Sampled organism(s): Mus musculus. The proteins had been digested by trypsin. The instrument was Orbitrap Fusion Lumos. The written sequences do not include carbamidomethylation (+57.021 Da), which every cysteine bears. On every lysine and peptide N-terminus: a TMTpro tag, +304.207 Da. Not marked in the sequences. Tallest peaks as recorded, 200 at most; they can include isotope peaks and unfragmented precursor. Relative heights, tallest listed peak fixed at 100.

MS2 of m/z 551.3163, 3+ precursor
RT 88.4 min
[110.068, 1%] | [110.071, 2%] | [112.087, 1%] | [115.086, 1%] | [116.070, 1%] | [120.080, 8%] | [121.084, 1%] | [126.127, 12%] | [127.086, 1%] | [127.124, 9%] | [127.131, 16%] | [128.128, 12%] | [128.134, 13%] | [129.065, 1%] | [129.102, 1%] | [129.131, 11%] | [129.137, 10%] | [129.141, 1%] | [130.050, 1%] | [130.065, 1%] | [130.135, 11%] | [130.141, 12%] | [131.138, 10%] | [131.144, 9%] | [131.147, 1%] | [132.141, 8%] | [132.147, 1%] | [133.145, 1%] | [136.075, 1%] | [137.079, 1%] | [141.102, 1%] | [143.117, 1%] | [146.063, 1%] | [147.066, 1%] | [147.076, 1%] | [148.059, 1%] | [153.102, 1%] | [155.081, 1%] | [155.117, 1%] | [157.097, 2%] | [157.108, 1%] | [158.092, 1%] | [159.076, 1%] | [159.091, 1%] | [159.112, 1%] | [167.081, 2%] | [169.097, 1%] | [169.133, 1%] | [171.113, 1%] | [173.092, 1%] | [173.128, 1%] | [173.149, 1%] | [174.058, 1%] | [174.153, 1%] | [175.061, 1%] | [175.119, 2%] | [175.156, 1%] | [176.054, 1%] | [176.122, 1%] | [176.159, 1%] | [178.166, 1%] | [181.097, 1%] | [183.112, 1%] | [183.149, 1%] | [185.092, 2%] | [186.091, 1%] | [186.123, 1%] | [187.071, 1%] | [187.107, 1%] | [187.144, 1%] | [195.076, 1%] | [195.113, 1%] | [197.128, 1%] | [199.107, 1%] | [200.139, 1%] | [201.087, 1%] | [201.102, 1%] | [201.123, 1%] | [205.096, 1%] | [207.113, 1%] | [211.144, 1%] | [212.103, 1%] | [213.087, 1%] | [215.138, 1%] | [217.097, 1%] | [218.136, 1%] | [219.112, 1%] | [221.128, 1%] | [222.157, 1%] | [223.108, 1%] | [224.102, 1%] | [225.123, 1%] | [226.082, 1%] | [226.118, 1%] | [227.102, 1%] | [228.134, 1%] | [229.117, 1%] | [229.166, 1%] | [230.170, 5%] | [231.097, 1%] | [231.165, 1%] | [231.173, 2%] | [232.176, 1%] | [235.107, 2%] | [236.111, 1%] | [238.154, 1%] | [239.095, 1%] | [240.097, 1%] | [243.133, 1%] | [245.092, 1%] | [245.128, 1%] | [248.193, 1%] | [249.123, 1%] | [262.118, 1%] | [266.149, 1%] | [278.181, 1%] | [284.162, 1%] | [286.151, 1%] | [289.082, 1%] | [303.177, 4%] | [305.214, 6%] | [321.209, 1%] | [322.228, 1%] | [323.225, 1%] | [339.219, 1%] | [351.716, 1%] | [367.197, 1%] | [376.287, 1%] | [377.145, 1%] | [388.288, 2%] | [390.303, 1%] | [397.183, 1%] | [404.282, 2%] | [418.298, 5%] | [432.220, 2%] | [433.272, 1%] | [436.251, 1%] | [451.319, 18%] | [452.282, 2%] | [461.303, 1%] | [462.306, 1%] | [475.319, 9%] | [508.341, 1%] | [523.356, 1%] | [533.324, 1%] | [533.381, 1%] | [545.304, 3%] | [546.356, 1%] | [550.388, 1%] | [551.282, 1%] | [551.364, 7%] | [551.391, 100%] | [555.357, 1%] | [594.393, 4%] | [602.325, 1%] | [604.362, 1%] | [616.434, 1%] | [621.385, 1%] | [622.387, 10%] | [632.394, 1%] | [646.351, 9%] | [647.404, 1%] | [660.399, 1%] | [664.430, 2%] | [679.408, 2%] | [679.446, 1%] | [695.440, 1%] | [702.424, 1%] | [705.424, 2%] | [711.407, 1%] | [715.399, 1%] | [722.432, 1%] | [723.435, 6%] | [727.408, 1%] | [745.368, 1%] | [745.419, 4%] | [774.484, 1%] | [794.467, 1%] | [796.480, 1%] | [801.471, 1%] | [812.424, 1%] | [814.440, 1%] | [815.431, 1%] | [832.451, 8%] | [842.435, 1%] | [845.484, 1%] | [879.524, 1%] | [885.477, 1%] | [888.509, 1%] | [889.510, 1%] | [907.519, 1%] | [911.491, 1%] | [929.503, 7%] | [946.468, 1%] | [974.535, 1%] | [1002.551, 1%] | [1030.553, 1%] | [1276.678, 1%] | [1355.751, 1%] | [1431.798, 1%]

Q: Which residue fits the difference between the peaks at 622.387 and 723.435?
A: Difference 101.048, in line with threonine (T) (residue mass 101.048).

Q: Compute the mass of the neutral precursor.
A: 1650.927 Da, obtained as 3 × (m/z − 1.00728).

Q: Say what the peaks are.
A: 127.131 reporter ion, 128.134 reporter ion, 126.127 reporter ion, 128.128 reporter ion, 130.141 reporter ion, 130.135 reporter ion, 129.131 reporter ion, 131.138 reporter ion, 622.387 b3, 129.137 reporter ion, 131.144 reporter ion, 127.124 reporter ion, 475.319 b2, 646.351 y5, 132.141 reporter ion, 120.080 imm F, 832.451 y7, 929.503 y8, 723.435 b4, 305.214 cleaved tag, 418.298 b1, 594.393 a3, 745.419 y6, 303.177 y2, 545.304 y4, 432.220 y3, 175.119 y1, 185.092 internal PS, 167.081 internal PS-H2O, 705.424 b4-H2O, 157.097 internal PS-CO, 911.491 y8-H2O, 695.440 a4, 390.303 a1, 889.510 b6-H2O, 187.144 internal TI-CO, 121.084 imm F isotope, 286.151 y2-NH3, 266.149 internal PSV-H2O, 132.147 reporter ion, 814.440 y7-H2O, 133.145 reporter ion, 284.162 internal PSV, 158.092 y1-NH3, 197.128 internal TI-H2O, 201.123 internal VT, 183.112 internal VT-H2O, 907.519 b6, 169.097 internal SV-H2O, 215.138 internal TI, 129.141 reporter ion, 159.112 internal SV-CO, 181.097 internal TP-H2O, 173.128 internal VT-CO, 131.147 reporter ion, 249.123 internal FT, 815.431 y7-NH3, 243.133 internal IE, 221.128 internal FT-CO, 171.113 internal TP-CO, 199.107 internal TP, 727.408 y6-H2O, 187.107 internal SV, 879.524 a6, 112.087 imm R-NH3, 225.123 internal IE-H2O, 176.122 y1 isotope, 157.108 y1-H2O, 205.096 internal GF, 1030.553 y9

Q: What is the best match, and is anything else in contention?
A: LGFTPSVTIEQR
Confidence in the match: high, 99%
Alternative assignments: none

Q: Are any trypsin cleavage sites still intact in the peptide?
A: None were missed.

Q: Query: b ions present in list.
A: b1, b2, b3, b4 and b6.

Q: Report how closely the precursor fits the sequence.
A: From the calculated m/z, 551.3161, an error of +0.3 ppm follows.